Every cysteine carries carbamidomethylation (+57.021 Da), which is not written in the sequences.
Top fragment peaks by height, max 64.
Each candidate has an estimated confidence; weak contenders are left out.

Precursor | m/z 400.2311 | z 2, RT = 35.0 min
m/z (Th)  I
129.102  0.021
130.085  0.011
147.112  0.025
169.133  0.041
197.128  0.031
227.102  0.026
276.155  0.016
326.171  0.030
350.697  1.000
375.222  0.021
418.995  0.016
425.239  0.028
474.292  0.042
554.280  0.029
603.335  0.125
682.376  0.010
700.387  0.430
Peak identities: y1 +K 147.112, y2 +E 276.155, y3 +V 375.222, y4 +V 474.292, y5 +E 603.335, y6 +P 700.387, y6^2 350.697, b2 +VP 197.128, b3 +E 326.171, b4 +V 425.239, y1-H2O 129.102, y1-NH3 130.085, y6-H2O 682.376, a2 169.133, int PE 227.102, int PEVVE 554.280
Proposed peptide: VPEVVEK (very strong)
PTMs: none
Chemical formula: C36H62N8O12
Calculated mass: 798.4487 Da
Error: -1.3 ppm
Share of listed intensity explained: 99%
Species: Schizosaccharomyces pombe

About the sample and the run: Sample from Schizosaccharomyces pombe. The sample: strain: h- cwf28-TAP::KanMX4; genotype: Cwf28 C-terminally TAP-tagged; material: tandem affinity purification eluate from cells; treatment: bait: Cwf28-TAP; medium: YE + 5S, 32 °C; extract: tandem affinity purification, tryptic digest. The digesting enzyme was trypsin. Data were collected with HCD fragmentation on LTQ Orbitrap Elite.